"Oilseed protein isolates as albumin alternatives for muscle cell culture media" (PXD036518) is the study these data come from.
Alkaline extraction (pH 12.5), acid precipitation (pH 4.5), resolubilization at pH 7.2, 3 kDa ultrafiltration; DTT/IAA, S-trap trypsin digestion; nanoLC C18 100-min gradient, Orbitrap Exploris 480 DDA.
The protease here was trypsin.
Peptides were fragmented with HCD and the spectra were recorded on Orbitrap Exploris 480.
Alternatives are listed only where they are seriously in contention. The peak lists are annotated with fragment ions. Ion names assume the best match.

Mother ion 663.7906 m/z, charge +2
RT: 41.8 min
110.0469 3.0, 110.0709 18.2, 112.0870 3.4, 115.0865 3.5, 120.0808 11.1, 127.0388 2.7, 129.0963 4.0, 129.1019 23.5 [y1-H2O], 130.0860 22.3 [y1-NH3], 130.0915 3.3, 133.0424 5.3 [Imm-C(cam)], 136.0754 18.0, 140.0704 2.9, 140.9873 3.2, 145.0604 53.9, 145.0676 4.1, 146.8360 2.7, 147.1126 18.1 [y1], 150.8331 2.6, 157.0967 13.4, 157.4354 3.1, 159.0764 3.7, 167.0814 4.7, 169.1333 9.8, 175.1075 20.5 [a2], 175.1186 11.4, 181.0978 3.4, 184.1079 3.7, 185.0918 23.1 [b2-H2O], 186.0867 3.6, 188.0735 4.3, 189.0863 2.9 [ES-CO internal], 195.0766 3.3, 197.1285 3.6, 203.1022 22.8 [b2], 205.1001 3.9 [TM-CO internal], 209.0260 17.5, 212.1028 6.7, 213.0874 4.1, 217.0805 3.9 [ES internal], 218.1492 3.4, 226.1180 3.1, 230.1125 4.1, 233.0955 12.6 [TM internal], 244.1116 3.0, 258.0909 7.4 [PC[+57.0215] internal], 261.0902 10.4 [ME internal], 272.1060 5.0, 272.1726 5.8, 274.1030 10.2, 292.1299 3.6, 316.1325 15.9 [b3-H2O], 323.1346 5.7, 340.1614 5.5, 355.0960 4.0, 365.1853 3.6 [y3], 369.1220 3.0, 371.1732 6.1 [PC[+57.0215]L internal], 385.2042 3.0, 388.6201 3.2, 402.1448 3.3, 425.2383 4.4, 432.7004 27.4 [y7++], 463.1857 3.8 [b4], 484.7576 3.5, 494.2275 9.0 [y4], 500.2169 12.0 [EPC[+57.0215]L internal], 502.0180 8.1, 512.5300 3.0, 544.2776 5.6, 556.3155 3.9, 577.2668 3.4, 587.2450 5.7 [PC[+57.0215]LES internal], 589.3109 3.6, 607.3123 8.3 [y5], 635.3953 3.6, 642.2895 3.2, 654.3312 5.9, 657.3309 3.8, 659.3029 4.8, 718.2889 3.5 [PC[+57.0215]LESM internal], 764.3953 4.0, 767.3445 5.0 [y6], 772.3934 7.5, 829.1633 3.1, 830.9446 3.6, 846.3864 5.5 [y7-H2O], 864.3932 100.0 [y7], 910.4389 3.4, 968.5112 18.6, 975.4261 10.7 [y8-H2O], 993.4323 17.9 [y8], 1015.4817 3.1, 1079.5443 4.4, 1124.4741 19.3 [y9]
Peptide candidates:
1) TTMEPC[+57.0215]LESMK (99%)
Modifications: carbamidomethylation on C6
Precursor error: +0.1 ppm
Matched intensity: 52%
Bonds covered: 8 of 10
Precursor neutral mass: 1325.567 Da